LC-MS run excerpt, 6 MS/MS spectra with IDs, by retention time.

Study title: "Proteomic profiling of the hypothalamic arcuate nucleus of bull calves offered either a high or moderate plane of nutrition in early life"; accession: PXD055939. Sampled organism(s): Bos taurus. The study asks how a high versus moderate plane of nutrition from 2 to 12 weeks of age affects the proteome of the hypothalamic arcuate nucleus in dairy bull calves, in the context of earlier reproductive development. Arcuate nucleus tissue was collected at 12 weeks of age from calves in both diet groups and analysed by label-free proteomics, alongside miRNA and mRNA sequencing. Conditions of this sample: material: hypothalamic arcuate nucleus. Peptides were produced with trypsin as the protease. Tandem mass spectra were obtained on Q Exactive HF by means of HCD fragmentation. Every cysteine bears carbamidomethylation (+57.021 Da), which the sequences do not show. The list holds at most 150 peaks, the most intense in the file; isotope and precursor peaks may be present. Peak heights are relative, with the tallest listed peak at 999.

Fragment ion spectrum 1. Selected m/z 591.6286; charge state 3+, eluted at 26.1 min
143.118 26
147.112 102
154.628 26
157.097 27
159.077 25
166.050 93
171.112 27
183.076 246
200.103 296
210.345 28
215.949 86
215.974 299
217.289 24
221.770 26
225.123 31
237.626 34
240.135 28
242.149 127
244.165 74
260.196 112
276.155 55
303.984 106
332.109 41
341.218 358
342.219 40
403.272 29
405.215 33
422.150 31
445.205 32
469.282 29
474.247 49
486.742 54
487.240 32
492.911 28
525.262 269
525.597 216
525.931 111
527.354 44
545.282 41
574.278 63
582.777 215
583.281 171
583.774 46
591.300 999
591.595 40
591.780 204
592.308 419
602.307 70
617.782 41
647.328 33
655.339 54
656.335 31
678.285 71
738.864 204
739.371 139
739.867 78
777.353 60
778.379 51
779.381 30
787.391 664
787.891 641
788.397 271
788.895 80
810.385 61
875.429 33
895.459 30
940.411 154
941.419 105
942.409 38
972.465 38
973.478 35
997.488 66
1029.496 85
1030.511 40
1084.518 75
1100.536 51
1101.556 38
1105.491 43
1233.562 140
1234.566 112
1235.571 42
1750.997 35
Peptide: AQPPAAHAGPGYGEQPPK
Probability: 99%
PTMs: none | Monoisotopic mass: 1771.8642 Da
Peak annotations:
147.11  y1
244.17  y2
341.22  y3
171.11  y3++
655.34  y6
875.43  y8
486.74  y9++
1029.50  y10
1100.54  y11
738.86  y15++
492.91  y15+++
787.39  y16++
525.26  y16+++
200.10  b2
778.38  y16-H2O++
183.08  b2-NH3
240.14  int. PAA
474.25  int. PPAAH
545.28  int. PPAAHA
342.22  y3 13C
487.24  y9++ 13C
525.60  y16+++ 13C
525.93  y16+++ 13C2
739.37  y15++ 13C
739.87  y15++ 13C2
787.89  y16++ 13C
788.40  y16++ 13C2
788.90  y16++ 13C3

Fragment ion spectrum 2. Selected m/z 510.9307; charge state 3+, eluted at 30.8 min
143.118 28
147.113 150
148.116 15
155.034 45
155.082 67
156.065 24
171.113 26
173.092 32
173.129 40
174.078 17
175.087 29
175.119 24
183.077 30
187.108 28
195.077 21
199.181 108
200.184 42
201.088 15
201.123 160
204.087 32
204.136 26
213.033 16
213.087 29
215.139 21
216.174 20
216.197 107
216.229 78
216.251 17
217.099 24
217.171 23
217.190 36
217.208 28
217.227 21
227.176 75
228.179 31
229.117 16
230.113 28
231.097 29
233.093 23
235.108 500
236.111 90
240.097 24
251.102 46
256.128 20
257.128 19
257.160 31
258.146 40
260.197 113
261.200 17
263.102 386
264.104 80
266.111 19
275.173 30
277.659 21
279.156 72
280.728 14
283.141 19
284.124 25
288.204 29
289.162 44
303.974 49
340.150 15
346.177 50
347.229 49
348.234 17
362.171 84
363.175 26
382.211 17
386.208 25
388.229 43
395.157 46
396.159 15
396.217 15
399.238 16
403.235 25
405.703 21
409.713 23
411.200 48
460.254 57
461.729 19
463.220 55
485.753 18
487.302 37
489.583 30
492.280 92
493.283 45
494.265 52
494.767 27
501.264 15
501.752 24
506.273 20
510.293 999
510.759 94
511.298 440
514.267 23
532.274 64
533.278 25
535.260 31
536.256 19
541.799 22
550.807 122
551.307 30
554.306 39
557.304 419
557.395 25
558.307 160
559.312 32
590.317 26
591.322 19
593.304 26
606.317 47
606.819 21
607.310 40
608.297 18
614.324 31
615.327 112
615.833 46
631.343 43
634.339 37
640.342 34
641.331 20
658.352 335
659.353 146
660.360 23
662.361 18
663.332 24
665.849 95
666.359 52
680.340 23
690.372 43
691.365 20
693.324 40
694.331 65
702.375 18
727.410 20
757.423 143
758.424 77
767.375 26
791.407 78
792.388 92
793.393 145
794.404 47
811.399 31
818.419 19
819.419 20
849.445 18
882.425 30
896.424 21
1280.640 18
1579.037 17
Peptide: EATELREAVEQQK
Probability: 99%
PTMs: none | Monoisotopic mass: 1529.7686 Da
Peak annotations:
147.11  y1
275.17  y2
403.24  y3
532.27  y4
631.34  y5
702.38  y6
494.27  y8++
550.81  y9++
615.33  y10++
665.85  y11++
201.09  b2
257.16  y2-H2O
258.15  y2-NH3
386.21  y3-NH3
514.27  y4-H2O
614.32  y5-NH3
485.75  y8-NH3++
541.80  y9-H2O++
606.32  y10-H2O++
183.08  b2-H2O
284.12  b3-H2O
811.40  b7-H2O
882.43  b8-H2O
173.09  a2
148.12  y1 13C
494.77  y8++ 13C
533.28  y4 13C
551.31  y9++ 13C
606.82  y10-H2O++ 13C
615.83  y10++ 13C

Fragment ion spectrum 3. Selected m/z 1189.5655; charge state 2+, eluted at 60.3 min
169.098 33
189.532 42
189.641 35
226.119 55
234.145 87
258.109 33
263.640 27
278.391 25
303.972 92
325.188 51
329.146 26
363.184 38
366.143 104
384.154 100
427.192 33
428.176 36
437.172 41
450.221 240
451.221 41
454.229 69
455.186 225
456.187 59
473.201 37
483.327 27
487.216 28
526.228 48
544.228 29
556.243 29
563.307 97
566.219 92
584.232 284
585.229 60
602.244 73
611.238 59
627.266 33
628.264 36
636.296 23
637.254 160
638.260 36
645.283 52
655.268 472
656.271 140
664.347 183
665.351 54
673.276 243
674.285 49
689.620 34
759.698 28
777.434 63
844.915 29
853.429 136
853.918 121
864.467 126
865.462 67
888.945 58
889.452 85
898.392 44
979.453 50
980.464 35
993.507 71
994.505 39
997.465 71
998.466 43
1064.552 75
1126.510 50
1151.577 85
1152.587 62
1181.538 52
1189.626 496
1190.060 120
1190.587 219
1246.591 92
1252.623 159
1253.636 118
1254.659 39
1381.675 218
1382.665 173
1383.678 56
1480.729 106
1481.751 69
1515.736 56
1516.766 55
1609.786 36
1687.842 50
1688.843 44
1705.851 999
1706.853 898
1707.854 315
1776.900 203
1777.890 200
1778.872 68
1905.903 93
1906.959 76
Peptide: EGGTGAEAPQVETSAESLTLSESK
Probability: 99%
PTMs: none | Monoisotopic mass: 2377.1133 Da
Peak annotations:
234.15  y2
363.18  y3
450.22  y4
563.31  y5
664.35  y6
777.43  y7
864.47  y8
993.51  y9
1064.55  y10
1151.58  y11
1252.62  y12
1381.68  y13
1480.73  y14
1705.85  y16
853.43  y16++
1776.90  y17
888.95  y17++
1905.90  y18
473.20  b6
602.24  b7
673.28  b8
898.39  b10
997.47  b11
1126.51  b12
1687.84  y16-H2O
844.92  y16-NH3++
384.15  b5-H2O
455.19  b6-H2O
584.23  b7-H2O
655.27  b8-H2O
979.45  b11-H2O
645.28  a8
169.10  int. AP
226.12  int. PQ
258.11  int. GAE
325.19  int. PQV
329.15  int. GAEA
454.23  int. PQVE
451.22  y4 13C
456.19  b6-H2O 13C
656.27  b8-H2O 13C
665.35  y6 13C
674.29  b8 13C
889.45  y17++ 13C
980.46  b11-H2O 13C
994.51  y9 13C
998.47  b11 13C
1152.59  y11 13C
1253.64  y12 13C
1688.84  y16-H2O 13C
1706.85  y16 13C
1707.85  y16 13C2
1777.89  y17 13C

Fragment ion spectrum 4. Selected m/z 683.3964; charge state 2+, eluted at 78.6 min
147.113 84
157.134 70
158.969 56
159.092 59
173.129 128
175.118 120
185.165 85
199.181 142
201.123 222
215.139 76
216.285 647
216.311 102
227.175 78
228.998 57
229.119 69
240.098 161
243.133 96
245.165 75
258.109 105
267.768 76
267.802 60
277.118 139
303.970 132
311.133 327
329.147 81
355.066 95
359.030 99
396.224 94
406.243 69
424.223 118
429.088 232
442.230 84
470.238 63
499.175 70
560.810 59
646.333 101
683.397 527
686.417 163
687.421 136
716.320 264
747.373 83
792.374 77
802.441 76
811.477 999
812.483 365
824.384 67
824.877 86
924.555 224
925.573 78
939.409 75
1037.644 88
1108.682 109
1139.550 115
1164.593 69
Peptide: EQALLPVNNVLR
Probability: 90%
PTMs: none | Monoisotopic mass: 1364.7776 Da
Peak annotations:
175.12  y1
811.48  y7
406.24  y7++
924.56  y8
1037.64  y9
1108.68  y10
258.11  b2
329.15  b3
442.23  b4
240.10  b2-H2O
311.13  b3-H2O
424.22  b4-H2O
683.40  parent++
812.48  y7 13C

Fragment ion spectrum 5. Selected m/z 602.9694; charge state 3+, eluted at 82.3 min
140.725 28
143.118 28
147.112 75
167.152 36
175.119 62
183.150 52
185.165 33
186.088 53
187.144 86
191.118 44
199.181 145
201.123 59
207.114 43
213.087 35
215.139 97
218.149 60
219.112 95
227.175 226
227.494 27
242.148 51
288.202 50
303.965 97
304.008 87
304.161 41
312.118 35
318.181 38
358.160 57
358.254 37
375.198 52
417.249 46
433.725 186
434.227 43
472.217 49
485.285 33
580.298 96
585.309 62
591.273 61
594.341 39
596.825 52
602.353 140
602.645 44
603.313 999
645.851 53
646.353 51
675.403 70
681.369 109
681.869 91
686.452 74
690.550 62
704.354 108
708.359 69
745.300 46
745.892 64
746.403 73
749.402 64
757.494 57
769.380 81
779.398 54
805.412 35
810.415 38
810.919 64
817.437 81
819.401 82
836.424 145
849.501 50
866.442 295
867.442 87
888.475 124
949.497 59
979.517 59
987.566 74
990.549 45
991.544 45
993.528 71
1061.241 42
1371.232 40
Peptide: TQEEAEGILQQYIER
Probability: 90%
PTMs: none | Monoisotopic mass: 1805.8796 Da
Peak annotations:
175.12  y1
304.16  y2
417.25  y3
580.30  y4
708.36  y5
836.42  y6
949.50  y7
745.30  b7
819.40  y6-NH3
213.09  b2-NH3

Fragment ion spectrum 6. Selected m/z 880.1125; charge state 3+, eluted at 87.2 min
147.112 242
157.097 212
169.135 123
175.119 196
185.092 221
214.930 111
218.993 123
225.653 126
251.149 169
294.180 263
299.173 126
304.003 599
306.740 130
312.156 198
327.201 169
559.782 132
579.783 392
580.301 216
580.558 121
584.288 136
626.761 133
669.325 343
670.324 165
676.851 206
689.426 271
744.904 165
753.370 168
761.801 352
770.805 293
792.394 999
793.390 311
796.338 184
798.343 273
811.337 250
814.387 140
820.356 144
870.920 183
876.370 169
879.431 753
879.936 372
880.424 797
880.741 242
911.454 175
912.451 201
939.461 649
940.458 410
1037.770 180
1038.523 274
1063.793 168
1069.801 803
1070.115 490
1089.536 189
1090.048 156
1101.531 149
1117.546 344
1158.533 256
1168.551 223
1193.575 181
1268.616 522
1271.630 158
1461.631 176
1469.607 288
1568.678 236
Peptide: KLTAQEACAQGLVTEVFPDGTFQK
Probability: 90%
PTMs: only the fixed ones | Monoisotopic mass: 2637.3109 Da
Peak annotations:
147.11  y1
580.30  y5
792.39  y7
939.46  y8
1038.52  y9
584.29  y10++
1268.62  y11
1101.53  b10
579.78  b11++
1271.63  b12
676.85  b13-H2O++
299.17  int. QGL
940.46  y8 13C